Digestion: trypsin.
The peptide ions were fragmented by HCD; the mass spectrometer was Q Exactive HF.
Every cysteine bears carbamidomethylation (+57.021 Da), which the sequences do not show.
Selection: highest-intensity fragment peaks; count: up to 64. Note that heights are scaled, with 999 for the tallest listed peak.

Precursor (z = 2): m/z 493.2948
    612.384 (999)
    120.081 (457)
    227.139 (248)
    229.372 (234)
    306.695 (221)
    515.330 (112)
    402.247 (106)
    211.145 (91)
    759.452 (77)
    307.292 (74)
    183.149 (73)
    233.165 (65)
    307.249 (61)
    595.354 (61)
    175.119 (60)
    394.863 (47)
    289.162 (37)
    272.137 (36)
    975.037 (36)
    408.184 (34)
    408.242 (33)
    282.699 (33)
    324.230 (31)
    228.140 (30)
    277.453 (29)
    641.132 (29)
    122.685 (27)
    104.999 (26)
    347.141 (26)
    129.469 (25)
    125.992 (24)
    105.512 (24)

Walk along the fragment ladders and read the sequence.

The precursor is at m/z 493.2948, its charge is 2+, and its neutral mass is 984.575 Da.

y ions: C-terminus first, starting mass water plus a proton (19.018):
y1 175.119: +156.101 = R
y2 289.162: +114.043 = N
y3 402.247: +113.085 = L/I
y4 515.330: +113.083 = L/I
y5 612.384: +97.054 = P
y6 759.452: +147.068 = F
MH+ - last y ion: 226.13 = unidentified residues

The steps fix (226.13 Da)FPLLNR, where a mass stands for residues that they leave open. Read L as L or I.

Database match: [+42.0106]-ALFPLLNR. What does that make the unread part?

- [+42.0106]-AL: calculated 226.132, observed 226.13
Its calculated mass is 984.576 Da, and the precursor gives 984.575.

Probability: 0.99
Labelled peaks: 175.119 y1 | 289.162 y2 | 402.247 y3 | 515.330 y4 | 612.384 y5 | 306.695 y5^2 | 759.452 y6 | 227.139 b2 | 272.137 y2-17 | 595.354 y5-17 | 183.149 int(PL-28) | 211.145 int(PL) | 324.230 int(PLL) | 120.081 imm. F